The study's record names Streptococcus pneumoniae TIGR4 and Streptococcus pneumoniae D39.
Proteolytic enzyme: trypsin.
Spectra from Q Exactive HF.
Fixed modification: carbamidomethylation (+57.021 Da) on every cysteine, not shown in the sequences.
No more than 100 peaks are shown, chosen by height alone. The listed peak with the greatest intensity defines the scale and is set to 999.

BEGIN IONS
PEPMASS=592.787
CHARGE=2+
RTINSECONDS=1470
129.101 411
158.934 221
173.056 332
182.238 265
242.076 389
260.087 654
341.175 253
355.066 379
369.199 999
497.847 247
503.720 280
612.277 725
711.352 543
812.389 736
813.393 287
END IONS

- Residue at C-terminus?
  R (arginine).

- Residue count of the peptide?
  11 amino acid residues.

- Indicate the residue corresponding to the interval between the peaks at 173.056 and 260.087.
  A difference of 87.031 is observed; it matches serine (S), residue mass 87.032.

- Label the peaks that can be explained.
  y3	369.199
y5	612.277
y6	711.352
y7	812.389
b2	173.056
b3	260.087
b3-H2O	242.076
y7 isotope	813.393

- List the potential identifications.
    DGSLTVQDHGR [99%]